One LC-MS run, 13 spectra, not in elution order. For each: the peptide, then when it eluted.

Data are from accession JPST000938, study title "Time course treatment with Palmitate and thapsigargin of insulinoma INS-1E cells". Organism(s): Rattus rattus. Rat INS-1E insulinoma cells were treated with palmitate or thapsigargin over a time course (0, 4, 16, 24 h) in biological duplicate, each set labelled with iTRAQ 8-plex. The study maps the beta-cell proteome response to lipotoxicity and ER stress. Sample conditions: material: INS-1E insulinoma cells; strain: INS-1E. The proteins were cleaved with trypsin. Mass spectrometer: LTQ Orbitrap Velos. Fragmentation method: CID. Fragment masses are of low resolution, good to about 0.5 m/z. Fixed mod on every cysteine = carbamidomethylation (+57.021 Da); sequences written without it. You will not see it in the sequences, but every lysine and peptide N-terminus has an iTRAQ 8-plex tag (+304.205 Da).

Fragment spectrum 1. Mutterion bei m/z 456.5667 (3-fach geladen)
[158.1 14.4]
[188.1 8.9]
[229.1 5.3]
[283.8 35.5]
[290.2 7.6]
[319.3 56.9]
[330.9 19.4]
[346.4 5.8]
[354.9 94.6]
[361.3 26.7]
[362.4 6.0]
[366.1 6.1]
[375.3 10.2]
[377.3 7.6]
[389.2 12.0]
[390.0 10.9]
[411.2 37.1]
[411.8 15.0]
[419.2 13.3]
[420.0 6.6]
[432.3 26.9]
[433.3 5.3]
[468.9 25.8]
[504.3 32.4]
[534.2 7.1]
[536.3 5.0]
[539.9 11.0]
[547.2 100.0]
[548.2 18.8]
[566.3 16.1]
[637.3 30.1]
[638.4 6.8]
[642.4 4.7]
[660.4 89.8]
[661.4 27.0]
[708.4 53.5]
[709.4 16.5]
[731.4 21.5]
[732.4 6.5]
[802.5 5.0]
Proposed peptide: NM(ox)AALDAADR
Posterior probability: 99%
Competing matches: n/a
Fragment annotation:
ion	m/z
y1-NH3	158.1
b2²⁺	283.8
y2	290.2
b3²⁺	319.3
y6²⁺	330.9
b4²⁺	354.9
y3	361.3
y3 M+1	362.4
y7²⁺	366.1
b5²⁺	411.2
b1	419.2
y4	432.3
y4 M+1	433.3
b6²⁺	468.9
b7²⁺	504.3
b8²⁺	539.9
y5	547.2
y5 M+1	548.2
b2	566.3
b3	637.3
b3 M+1	638.4
y6-H2O	642.4
y6	660.4
y6 M+1	661.4
b4	708.4
b4 M+1	709.4
y7	731.4
y7 M+1	732.4
y8	802.5
Recorded at 17.8 min

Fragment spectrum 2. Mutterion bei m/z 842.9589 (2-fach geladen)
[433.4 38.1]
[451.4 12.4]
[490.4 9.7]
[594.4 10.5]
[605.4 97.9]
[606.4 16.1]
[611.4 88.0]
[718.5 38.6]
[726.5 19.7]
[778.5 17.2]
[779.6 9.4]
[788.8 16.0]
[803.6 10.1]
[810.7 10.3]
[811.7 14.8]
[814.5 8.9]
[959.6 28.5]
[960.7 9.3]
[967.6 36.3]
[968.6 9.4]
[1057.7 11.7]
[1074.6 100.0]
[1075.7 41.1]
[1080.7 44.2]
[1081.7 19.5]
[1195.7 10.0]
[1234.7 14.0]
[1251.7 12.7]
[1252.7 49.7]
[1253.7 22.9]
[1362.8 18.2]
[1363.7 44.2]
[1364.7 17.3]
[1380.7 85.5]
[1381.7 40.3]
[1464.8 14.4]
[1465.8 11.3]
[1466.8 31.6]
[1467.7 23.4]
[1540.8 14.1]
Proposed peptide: QGDILQDCK
Posterior probability: 99%
Competing matches: n/a
Fragment annotation:
ion	m/z
b1 or y1-H2O	433.4
y1	451.4
b2	490.4
y2-NH3	594.4
b3	605.4
b3 M+1	606.4
y2	611.4
b4	718.5
y3	726.5
b5-NH3	814.5
b6	959.6
b6 M+1	960.7
y5	967.6
y5 M+1	968.6
b7-NH3	1057.7
b7	1074.6
b7 M+1	1075.7
y6	1080.7
y6 M+1	1081.7
y7	1195.7
b8 or y8-H2O	1234.7
y8	1252.7
y8 M+1	1253.7
Recorded at 35.2 min

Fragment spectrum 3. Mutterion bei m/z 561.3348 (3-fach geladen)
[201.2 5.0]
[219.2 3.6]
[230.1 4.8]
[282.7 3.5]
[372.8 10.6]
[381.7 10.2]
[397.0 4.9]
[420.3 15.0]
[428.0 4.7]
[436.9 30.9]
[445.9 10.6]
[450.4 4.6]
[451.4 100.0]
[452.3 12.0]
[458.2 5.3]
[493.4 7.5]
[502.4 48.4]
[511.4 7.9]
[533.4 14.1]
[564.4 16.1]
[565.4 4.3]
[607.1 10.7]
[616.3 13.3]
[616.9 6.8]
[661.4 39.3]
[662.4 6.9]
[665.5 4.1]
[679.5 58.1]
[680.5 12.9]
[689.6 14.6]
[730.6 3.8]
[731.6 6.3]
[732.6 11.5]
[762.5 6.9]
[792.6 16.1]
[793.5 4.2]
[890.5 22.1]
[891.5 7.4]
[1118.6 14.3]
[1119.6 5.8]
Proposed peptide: DLQTQLDLK
Posterior probability: 99%
Competing matches: n/a
Fragment annotation:
ion	m/z
y2²⁺	282.7
b4-H2O²⁺	372.8
b4²⁺	381.7
y4²⁺	397.0
b1	420.3
b5-H2O²⁺	436.9
b5²⁺	445.9
y1	451.4
y1 M+1	452.3
b6-H2O²⁺	493.4
b6²⁺	502.4
y6²⁺	511.4
b2	533.4
y2	564.4
y2 M+1	565.4
b8²⁺	616.3
b3	661.4
y3	679.5
y3 M+1	680.5
b4	762.5
y4	792.6
y4 M+1	793.5
b5	890.5
b5 M+1	891.5
b7	1118.6
b7 M+1	1119.6
Recorded at 45.4 min

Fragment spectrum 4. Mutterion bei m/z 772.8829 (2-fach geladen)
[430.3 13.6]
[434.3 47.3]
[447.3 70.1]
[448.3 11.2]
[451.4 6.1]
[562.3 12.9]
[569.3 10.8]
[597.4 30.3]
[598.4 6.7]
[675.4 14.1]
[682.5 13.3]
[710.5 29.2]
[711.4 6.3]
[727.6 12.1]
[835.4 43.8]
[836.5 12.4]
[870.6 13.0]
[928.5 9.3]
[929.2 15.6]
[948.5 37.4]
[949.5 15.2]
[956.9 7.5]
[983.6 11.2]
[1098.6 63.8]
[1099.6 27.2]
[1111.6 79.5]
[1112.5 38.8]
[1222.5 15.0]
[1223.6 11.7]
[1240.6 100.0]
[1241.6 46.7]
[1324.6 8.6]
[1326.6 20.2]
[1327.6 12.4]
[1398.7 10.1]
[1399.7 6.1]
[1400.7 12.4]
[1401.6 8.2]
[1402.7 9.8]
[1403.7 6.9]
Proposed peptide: EYLCLDNSAR
Posterior probability: 99%
Competing matches: n/a
Fragment annotation:
ion	m/z
y4-NH3	430.3
b1	434.3
y4	447.3
y4 M+1	448.3
y5	562.3
a2	569.3
b2	597.4
b2 M+1	598.4
y6	675.4
a3	682.5
b3	710.5
b3 M+1	711.4
y7	835.4
y7 M+1	836.5
b4	870.6
y8	948.5
y8 M+1	949.5
b5	983.6
b6	1098.6
b6 M+1	1099.6
y9	1111.6
y9 M+1	1112.5
Recorded at 41.5 min

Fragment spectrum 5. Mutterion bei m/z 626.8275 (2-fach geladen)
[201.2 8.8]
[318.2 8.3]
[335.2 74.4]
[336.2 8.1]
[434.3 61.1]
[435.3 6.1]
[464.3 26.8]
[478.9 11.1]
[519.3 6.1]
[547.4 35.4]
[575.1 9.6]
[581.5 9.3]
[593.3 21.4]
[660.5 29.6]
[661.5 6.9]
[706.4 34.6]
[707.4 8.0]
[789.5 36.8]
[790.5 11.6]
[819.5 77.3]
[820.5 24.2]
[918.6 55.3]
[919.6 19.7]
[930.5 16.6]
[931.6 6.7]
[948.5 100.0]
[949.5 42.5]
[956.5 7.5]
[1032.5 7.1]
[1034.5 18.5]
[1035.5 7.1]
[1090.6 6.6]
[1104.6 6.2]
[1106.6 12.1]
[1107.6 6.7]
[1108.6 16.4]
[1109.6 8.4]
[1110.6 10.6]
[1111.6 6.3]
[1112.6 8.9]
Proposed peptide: ELLEECR
Posterior probability: 99%
Competing matches: n/a
Fragment annotation:
ion	m/z
y2-NH3	318.2
y2	335.2
b1	434.3
b1 M+1	435.3
y3	464.3
a2	519.3
b2	547.4
y4	593.3
b3	660.5
b3 M+1	661.5
y5	706.4
y5 M+1	707.4
b4	789.5
b4 M+1	790.5
y6	819.5
y6 M+1	820.5
b5	918.6
b5 M+1	919.6
Recorded at 35.5 min

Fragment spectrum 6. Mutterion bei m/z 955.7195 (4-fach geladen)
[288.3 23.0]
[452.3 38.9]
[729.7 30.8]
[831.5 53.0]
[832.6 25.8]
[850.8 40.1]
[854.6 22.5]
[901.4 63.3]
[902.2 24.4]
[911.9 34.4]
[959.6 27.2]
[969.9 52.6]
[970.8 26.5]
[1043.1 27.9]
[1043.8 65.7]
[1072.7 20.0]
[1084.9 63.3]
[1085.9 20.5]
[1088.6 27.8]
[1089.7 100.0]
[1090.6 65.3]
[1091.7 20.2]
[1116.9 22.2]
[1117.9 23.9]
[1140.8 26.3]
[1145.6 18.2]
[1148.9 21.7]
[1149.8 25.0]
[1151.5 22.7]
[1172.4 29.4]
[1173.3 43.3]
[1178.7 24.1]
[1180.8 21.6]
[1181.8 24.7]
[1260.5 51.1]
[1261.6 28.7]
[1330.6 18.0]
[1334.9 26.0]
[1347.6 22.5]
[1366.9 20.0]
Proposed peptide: FTYDQEGDSLQM(ox)FHTLERPDQGFQIVELR
Posterior probability: 99%
Competing matches: n/a
Fragment annotation:
ion	m/z
y2	288.3
b1	452.3
y12²⁺	729.7
b4	831.5
b4 M+1	832.6
y14²⁺	850.8
y15²⁺	901.4
y23³⁺	911.9
b5	959.6
y16²⁺	969.9
y17²⁺	1043.1
y9-NH3	1072.7
b6	1088.6
y9	1089.7
y9 M+1	1090.6
y18²⁺	1116.9
b7	1145.6
b17-H2O²⁺	1173.3
y19²⁺	1180.8
b8 or b18²⁺	1260.5
b9-NH3	1330.6
b9	1347.6
y23²⁺	1366.9
Recorded at 56.0 min

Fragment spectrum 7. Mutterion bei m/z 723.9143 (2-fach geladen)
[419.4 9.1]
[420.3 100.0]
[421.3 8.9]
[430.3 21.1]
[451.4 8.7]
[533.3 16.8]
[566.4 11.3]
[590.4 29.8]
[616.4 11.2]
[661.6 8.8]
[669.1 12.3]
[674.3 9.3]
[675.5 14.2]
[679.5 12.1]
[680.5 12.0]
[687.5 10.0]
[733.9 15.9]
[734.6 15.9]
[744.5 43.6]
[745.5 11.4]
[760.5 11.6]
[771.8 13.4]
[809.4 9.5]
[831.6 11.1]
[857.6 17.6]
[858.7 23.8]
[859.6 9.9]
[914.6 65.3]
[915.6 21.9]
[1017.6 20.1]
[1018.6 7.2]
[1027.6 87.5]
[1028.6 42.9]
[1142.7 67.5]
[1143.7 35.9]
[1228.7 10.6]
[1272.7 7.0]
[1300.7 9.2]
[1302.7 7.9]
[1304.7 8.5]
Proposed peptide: DLGLGAGELAAR
Posterior probability: 99%
Competing matches: n/a
Fragment annotation:
ion	m/z
b1	420.3
b1 M+1	421.3
y4	430.3
b2	533.3
b3	590.4
y6	616.4
a4	675.5
y7	687.5
y8	744.5
y8 M+1	745.5
b5	760.5
b6	831.6
y9	857.6
y10	914.6
y10 M+1	915.6
b8	1017.6
b8 M+1	1018.6
y11	1027.6
y11 M+1	1028.6
b11	1272.7
Recorded at 45.4 min

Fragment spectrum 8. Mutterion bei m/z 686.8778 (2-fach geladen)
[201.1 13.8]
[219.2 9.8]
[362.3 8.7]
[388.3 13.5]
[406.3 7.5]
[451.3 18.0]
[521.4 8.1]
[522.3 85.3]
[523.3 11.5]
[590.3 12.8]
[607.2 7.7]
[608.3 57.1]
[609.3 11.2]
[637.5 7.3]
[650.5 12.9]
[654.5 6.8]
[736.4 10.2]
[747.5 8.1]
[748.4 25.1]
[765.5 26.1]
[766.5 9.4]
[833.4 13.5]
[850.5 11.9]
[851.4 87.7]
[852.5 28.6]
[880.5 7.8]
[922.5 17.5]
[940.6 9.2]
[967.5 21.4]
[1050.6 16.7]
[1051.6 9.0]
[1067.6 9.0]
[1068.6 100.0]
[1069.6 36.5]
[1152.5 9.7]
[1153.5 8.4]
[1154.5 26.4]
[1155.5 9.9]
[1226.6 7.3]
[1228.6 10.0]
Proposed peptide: TSDQDAK
Posterior probability: 99%
Competing matches: n/a
Fragment annotation:
ion	m/z
b1	406.3
y1	451.3
y2	522.3
y2 M+1	523.3
b3-H2O	590.3
b3	608.3
b3 M+1	609.3
y3	637.5
b4	736.4
y4-H2O	747.5
y4-NH3	748.4
y4	765.5
y4 M+1	766.5
b5-H2O	833.4
b5	851.4
b5 M+1	852.5
y5	880.5
b6	922.5
y6	967.5
Recorded at 10.8 min

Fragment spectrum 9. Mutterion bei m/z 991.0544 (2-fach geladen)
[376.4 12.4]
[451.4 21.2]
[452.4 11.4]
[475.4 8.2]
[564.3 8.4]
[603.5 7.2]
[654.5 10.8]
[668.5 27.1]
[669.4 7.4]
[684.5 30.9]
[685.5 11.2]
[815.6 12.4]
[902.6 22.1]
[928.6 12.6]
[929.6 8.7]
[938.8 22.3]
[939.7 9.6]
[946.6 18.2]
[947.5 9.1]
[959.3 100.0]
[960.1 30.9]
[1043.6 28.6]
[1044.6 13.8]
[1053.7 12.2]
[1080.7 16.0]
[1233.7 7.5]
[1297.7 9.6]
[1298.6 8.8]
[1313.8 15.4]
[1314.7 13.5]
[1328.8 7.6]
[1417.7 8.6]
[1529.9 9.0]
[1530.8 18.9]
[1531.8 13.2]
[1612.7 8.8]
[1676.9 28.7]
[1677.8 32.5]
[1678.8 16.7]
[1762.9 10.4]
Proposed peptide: FTDFIDTCLIK
Posterior probability: 90%
Competing matches: n/a
Fragment annotation:
ion	m/z
y1	451.4
b1	452.4
b3	668.5
b3 M+1	669.4
b4	815.6
b5	928.6
b5 M+1	929.6
y5	938.8
y5 M+1	939.7
b6	1043.6
b6 M+1	1044.6
y6	1053.7
y8	1313.8
y8 M+1	1314.7
b9	1417.7
y10	1529.9
b10	1530.8
b10 M+1	1531.8
Recorded at 60.8 min

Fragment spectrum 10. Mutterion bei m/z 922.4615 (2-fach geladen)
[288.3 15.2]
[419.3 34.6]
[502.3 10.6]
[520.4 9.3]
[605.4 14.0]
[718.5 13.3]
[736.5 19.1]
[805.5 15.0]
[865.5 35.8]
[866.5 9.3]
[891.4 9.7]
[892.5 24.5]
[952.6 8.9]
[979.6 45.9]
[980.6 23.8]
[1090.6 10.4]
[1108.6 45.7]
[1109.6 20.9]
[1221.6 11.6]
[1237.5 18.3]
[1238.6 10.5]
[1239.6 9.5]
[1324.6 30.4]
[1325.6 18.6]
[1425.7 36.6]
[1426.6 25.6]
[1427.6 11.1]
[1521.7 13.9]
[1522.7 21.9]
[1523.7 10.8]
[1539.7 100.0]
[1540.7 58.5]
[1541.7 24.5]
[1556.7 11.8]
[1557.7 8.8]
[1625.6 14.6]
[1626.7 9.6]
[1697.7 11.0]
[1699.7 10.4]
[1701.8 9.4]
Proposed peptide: NTSEESSSLTSELR
Posterior probability: 99%
Competing matches: n/a
Fragment annotation:
ion	m/z
y2	288.3
b1	419.3
b2-H2O	502.3
b2	520.4
y5	605.4
y6	718.5
b4	736.5
y7	805.5
b5	865.5
b5 M+1	866.5
y8	892.5
b6	952.6
y9	979.6
y9 M+1	980.6
y10-H2O	1090.6
y10	1108.6
y10 M+1	1109.6
b9-H2O	1221.6
y11	1237.5
y11 M+1	1238.6
y12	1324.6
y12 M+1	1325.6
y13	1425.7
y13 M+1	1426.6
b12-NH3	1539.7
b12-NH3 M+1	1540.7
b12	1556.7
b12 M+1	1557.7
Recorded at 39.0 min

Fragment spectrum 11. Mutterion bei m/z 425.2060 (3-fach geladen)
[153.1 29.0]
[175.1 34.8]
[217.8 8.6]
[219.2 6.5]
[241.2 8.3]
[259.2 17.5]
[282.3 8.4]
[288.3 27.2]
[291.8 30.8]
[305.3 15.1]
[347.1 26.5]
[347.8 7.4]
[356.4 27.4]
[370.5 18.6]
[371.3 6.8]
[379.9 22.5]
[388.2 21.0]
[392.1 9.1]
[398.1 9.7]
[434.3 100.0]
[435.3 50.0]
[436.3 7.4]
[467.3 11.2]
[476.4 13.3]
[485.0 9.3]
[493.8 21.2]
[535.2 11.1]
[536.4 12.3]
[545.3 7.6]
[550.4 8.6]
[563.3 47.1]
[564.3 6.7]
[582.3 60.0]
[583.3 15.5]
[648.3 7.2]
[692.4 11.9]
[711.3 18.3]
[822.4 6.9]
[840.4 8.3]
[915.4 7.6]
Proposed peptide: EEEM(ox)M(ox)IR
Posterior probability: 99%
Competing matches: n/a
Fragment annotation:
ion	m/z
y1	175.1
b2²⁺	282.3
y2	288.3
y4²⁺	291.8
y5²⁺	356.4
b1	434.3
y3	435.3
y3 M+1	436.3
b5²⁺	493.8
b2-H2O	545.3
b6²⁺	550.4
b2	563.3
b2 M+1	564.3
y4	582.3
y4 M+1	583.3
b3	692.4
y5	711.3
y6-H2O	822.4
y6	840.4
Recorded at 12.8 min

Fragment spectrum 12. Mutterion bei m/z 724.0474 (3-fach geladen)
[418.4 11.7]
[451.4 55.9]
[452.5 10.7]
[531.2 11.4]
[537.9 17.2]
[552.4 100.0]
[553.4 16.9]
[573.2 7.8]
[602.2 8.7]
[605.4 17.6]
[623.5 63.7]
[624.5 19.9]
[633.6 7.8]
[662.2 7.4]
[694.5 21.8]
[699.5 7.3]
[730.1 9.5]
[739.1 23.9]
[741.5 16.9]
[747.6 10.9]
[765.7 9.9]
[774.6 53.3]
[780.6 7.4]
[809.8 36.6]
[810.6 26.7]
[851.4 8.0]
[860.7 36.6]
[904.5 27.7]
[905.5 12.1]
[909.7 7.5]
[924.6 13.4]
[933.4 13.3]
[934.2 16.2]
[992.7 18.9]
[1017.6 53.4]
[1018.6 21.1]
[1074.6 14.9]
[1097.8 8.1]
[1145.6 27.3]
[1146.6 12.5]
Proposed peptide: LCYYIGATDDAATK
Posterior probability: 99%
Competing matches: n/a
Fragment annotation:
ion	m/z
b1	418.4
y1	451.4
y1 M+1	452.5
y2	552.4
y2 M+1	553.4
b7²⁺	573.2
y3-H2O	605.4
y3	623.5
y3 M+1	624.5
y4	694.5
b10-H2O²⁺	730.1
b10²⁺	739.1
b3	741.5
b11-H2O²⁺	765.7
b11²⁺	774.6
b12²⁺	809.8
b13²⁺	860.7
b4	904.5
b4 M+1	905.5
y6	924.6
b5	1017.6
b5 M+1	1018.6
b6	1074.6
b7	1145.6
b7 M+1	1146.6
Recorded at 51.5 min

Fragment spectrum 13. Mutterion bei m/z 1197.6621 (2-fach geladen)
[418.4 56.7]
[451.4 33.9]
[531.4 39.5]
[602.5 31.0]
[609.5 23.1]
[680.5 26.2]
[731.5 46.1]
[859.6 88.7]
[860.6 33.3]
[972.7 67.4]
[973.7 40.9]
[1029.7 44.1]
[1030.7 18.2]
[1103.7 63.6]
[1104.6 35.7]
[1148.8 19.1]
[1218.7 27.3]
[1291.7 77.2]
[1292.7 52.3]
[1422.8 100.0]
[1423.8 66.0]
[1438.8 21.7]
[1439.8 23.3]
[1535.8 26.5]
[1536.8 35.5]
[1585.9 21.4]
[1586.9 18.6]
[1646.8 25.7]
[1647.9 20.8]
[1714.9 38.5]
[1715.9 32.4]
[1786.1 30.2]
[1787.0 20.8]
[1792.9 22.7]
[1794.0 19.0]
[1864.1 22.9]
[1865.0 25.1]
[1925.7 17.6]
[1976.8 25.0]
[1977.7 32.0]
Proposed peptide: LLAEQLGFDFFEASAK
Posterior probability: 99%
Competing matches: n/a
Fragment annotation:
ion	m/z
b1	418.4
y1	451.4
b2	531.4
b3	602.5
y3	609.5
y4	680.5
b4	731.5
b5	859.6
b5 M+1	860.6
b6	972.7
b6 M+1	973.7
b7	1029.7
b7 M+1	1030.7
y7	1103.7
y7 M+1	1104.6
a8	1148.8
y8	1218.7
b9	1291.7
b9 M+1	1292.7
y10	1422.8
y10 M+1	1423.8
b10	1438.8
b10 M+1	1439.8
y11	1535.8
b11	1585.9
b11 M+1	1586.9
b12	1714.9
b12 M+1	1715.9
b13	1786.1
b13 M+1	1787.0
y13	1792.9
y13 M+1	1794.0
y14	1864.1
y14 M+1	1865.0
Recorded at 66.2 min